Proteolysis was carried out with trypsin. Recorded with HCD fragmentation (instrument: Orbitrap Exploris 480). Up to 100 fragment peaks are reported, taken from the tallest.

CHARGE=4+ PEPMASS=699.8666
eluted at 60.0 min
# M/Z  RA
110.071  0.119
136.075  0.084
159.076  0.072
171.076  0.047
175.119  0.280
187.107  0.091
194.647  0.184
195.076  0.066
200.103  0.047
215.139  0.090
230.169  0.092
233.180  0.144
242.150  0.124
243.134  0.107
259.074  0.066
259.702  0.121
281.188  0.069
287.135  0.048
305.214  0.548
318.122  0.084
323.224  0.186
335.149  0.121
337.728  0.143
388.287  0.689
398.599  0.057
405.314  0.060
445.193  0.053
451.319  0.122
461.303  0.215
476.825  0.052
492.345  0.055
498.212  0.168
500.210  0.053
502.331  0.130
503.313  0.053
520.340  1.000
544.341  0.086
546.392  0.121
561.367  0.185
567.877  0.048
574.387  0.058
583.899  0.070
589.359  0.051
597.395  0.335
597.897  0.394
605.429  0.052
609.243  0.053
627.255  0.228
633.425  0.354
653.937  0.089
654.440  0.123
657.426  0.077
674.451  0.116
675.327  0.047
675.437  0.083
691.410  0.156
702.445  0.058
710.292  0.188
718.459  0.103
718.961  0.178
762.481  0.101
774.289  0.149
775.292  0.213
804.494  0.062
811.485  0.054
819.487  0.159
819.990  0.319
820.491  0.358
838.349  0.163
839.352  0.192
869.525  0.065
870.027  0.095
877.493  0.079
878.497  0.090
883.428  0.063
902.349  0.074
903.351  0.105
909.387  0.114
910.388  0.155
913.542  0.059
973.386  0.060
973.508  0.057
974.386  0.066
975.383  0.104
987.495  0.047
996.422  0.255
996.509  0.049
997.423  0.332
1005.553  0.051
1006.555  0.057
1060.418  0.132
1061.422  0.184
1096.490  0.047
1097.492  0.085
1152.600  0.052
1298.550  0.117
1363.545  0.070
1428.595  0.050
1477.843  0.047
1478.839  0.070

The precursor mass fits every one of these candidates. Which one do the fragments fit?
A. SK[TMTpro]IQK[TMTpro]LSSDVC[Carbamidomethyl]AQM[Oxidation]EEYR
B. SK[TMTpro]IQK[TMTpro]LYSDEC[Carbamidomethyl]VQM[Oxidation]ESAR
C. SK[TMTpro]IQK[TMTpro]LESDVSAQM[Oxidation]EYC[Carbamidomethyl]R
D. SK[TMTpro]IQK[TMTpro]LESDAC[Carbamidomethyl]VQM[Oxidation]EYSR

C fits best.

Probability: 99%
What each peak is: 175.119: y(1), 335.149: y(2), 498.212: y(3), 627.255: y(4), 774.289: y(5), 902.349: y(6), 973.386: y(7), 1060.418: y(8), 520.340: b(2), 633.425: b(3), 597.395: b(5) 2+, 398.599: b(5) 3+, 653.937: b(6) 2+, 718.459: b(7) 2+, 819.487: b(9) 2+, 318.122: y(2)-NH3, 609.243: y(4)-H2O, 710.292: y(5)-CH4SO, 838.349: y(6)-CH4SO, 909.387: y(7)-CH4SO, 996.422: y(8)-CH4SO, 502.331: b(2)-H2O, 503.313: b(2)-NH3, 492.345: a(2), 605.429: a(3), 287.135: SAQ internal, 445.193: LESD internal, 657.426: K[TMTpro]LE-H2O internal, 674.451: K[TMTpro]IQ internal, 675.437: K[TMTpro]LE internal, 136.075: immonium Y, 305.214: whole tag, 597.897: b(5) 2+ iso1, 654.440: b(6) 2+ iso1, 718.961: b(7) 2+ iso1, 974.386: y(7) iso1